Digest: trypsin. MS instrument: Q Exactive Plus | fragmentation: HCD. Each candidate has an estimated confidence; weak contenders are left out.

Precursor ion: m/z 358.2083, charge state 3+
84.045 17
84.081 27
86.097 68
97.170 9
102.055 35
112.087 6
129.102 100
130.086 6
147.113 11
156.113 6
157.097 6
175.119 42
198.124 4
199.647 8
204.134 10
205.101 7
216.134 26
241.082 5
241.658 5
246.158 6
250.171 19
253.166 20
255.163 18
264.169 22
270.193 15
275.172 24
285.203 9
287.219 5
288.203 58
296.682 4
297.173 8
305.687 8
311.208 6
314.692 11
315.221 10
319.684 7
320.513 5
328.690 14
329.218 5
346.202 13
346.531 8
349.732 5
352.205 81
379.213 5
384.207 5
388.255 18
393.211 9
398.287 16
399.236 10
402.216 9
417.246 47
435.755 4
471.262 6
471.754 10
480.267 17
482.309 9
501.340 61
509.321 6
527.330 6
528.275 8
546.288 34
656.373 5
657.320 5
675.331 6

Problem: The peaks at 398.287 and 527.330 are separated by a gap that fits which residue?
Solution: The two peaks differ by 129.043; this matches glutamate (E), residue mass 129.043.

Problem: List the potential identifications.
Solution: LRKEEEIR (99%)

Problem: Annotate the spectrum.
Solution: 84.045 is imm E-H2O, 84.081 is imm K-NH3, 86.097 is imm L/I, 102.055 is imm E, 112.087 is imm R-NH3, 175.119 is y1, 199.647 is b3²⁺, 253.166 is b2-NH3, 255.163 is b4-H2O²⁺, 264.169 is b4²⁺, 270.193 is b2, 285.203 is internal-RK, 288.203 is y2, 319.684 is b5-H2O²⁺, 320.513 is y7³⁺, 328.690 is b5²⁺, 352.205 is parent-H2O³⁺, 384.207 is b6-H2O²⁺, 393.211 is b6²⁺, 398.287 is b3, 399.236 is y3-H2O, 402.216 is y6²⁺, 417.246 is y3, 471.262 is y7-H2O²⁺, 471.754 is y7-NH3²⁺, 480.267 is y7²⁺, 509.321 is b4-H2O, 527.330 is b4, 528.275 is y4-H2O, 546.288 is y4, 656.373 is b5, 657.320 is y5-H2O, 675.331 is y5